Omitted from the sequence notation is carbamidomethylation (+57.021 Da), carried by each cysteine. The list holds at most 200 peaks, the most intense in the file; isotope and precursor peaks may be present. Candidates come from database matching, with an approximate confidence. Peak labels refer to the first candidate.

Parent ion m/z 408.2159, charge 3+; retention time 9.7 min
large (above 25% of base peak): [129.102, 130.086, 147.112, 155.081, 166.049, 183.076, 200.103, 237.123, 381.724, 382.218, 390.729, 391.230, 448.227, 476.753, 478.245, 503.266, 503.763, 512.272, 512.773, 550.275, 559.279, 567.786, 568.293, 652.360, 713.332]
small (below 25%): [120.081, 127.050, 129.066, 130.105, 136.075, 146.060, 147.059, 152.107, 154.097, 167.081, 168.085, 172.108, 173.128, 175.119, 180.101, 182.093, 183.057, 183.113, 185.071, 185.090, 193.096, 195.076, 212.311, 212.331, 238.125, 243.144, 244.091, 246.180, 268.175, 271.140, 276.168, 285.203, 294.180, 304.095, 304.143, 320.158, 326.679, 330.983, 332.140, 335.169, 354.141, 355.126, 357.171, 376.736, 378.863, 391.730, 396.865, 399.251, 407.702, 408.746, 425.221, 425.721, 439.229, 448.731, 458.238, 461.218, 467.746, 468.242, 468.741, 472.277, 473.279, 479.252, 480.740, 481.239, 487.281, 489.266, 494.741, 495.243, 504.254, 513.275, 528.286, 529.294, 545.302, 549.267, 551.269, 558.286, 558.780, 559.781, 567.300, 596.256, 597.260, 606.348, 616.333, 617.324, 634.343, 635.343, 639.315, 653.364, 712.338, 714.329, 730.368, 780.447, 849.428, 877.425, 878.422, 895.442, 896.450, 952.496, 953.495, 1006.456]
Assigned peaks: 120.081 [imm F], 129.102 [y1-H2O], 130.086 [y1-NH3], 130.105 [y1-H2O isotope], 147.112 [y1], 172.108 [a2], 182.093 [b2-H2O], 183.076 [b2-NH3], 200.103 [b2], 243.144 [a3], 244.091 [AGD internal], 271.140 [b3], 276.168 [y2-H2O], 294.180 [y2], 326.679 [y4(2+)], 382.218 [y5-NH3(2+)], 390.729 [y5(2+)], 391.230 [y5(2+) isotope], 391.730 [y5(2+) 2nd isotope], 467.746 [y7-H2O(2+)], 468.242 [y7-NH3(2+)], 476.753 [y7(2+)], 478.245 [y3-H2O], 479.252 [y3-H2O isotope], 503.266 [y8-H2O(2+)], 503.763 [y8-NH3(2+)], 512.272 [y8(2+)], 512.773 [y8(2+) isotope], 513.275 [y8(2+) 2nd isotope], 567.300 [y9-H2O(2+)], 567.786 [y9-NH3(2+)], 634.343 [y4-H2O], 635.343 [y4-H2O isotope], 652.360 [y4], 653.364 [y4 isotope], 780.447 [y5], 952.496 [y7], 953.495 [y7 isotope]
Sequence: AQAGDKRW[Oxidation]FK
How sure: likely, 75%
Close rivals: none
Precursor neutral mass: 1221.626 Da

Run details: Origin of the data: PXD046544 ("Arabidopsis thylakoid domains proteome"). Sample: Arabidopsis thaliana. Conditions of this sample: strain: Col-0; genotype: wild type; material: thylakoid grana fraction. Enzyme: trypsin. Instrument = Q Exactive; fragmentation = HCD.